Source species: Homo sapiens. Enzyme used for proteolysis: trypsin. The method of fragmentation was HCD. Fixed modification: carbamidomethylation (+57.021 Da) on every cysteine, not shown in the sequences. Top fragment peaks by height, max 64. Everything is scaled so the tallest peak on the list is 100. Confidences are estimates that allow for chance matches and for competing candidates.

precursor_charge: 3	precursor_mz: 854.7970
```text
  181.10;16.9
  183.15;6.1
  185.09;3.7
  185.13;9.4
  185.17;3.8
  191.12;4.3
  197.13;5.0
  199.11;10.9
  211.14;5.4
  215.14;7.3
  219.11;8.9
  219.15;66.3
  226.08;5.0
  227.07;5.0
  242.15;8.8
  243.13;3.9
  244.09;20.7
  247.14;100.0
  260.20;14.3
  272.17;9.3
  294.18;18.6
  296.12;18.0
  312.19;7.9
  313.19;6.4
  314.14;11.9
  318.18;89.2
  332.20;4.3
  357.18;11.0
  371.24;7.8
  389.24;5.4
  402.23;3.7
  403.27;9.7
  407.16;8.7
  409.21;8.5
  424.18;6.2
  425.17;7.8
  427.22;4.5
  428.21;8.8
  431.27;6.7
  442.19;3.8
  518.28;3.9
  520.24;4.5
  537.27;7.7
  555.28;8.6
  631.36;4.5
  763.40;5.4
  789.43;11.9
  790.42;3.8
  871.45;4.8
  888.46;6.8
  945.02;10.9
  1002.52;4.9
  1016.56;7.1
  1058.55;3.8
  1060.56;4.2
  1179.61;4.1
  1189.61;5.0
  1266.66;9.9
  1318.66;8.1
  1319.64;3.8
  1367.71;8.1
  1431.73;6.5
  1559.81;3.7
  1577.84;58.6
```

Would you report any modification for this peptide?
No reportable modification.

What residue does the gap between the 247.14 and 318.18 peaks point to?
The residue matching the gap of 71.04 is alanine (A), residue mass 71.04.

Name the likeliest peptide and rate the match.
VFAIQDPTLPLTSYKQELEELK - 0.99

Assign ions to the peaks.
* 247.14 = b2
* 318.18 = b3
* 219.15 = a2
* 1577.84 = y13
* 244.09 = int(QD)
* 294.18 = int(PTL-H2O)
* 296.12 = int(DPT-H2O)
* 181.10 = int(PT-H2O)
* 260.20 = y2
* 789.43 = y13²⁺
* 314.14 = int(DPT)
* 357.18 = int(IQD)
* 199.11 = int(PT)
* 945.02 = y16²⁺
* 1266.66 = y10
* 403.27 = a4
* 185.13 = int(AI)
* 219.11 = int(FA)
* 242.15 = int(IQ)
* 428.21 = int(AIQD)
* 1367.71 = y11
* 312.19 = int(PTL)
* 215.14 = int(TL)
* 1016.56 = y8
* 888.46 = y7
* 431.27 = b4
* 313.19 = int(AIQ)
* 183.15 = int(LP-CO)
* 389.24 = y3
* 211.14 = int(LP)
* 197.13 = int(TL-H2O)
* 1002.52 = y17²⁺
* 871.45 = y7-NH3
* 427.22 = int(DPTL)
* 631.36 = y5
* 332.20 = int(FAI)
* 191.12 = int(FA-CO)
* 1179.61 = y9
* 243.13 = int(EL)
* 518.28 = y4
* 442.19 = int(QDPT)
* 1559.81 = y13-H2O

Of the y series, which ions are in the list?
y2, y3, y4, y5, y7, y8, y9, y10, y11, y13, y16 and y17.

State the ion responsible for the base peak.
m/z 247.14 is assigned as b2, that is, the first 2 residues (VF), charge 1+.

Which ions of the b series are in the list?
b2, b3 and b4.